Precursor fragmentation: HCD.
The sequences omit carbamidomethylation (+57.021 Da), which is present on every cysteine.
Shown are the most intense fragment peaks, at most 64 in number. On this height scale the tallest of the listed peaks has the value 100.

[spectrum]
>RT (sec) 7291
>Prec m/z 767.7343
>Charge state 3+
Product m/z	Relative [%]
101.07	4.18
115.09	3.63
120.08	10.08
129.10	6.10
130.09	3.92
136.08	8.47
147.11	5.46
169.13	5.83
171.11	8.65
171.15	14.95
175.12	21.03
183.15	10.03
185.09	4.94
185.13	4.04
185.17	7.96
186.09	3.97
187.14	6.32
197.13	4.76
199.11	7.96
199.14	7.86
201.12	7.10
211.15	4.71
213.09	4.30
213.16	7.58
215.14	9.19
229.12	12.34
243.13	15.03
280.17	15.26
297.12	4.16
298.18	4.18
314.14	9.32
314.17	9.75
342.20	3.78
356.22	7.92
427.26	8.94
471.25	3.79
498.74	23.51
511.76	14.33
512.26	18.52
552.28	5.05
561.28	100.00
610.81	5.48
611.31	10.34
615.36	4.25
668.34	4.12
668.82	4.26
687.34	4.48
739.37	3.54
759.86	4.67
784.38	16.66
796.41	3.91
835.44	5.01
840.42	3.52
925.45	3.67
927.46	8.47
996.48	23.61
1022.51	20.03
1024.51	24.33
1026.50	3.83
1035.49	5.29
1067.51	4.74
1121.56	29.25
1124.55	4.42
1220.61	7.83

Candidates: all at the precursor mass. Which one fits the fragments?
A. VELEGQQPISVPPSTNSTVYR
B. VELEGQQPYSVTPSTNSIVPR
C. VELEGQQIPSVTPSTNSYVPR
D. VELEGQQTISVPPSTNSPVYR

A, i.e. VELEGQQPISVPPSTNSTVYR.

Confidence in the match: secure, 99%
Marked peaks: 101.07 imm Q; 136.08 imm Y; 169.13 int(VP-CO); 175.12 y1; 183.15 int(PI-CO); 185.09 int(PS); 186.09 int(GQ); 197.13 int(VP); 201.12 a2; 211.15 int(PI); 215.14 int(EL-CO); 229.12 b2; 243.13 int(EL); 280.17 int(PIS-H2O); 298.18 int(PIS); 342.20 b3; 471.25 b4; 552.28 y10-H2O^2; 561.28 y10^2; 739.37 y6; 784.38 b7; 840.42 y7; 927.46 y8; 1024.51 y9; 1121.56 y10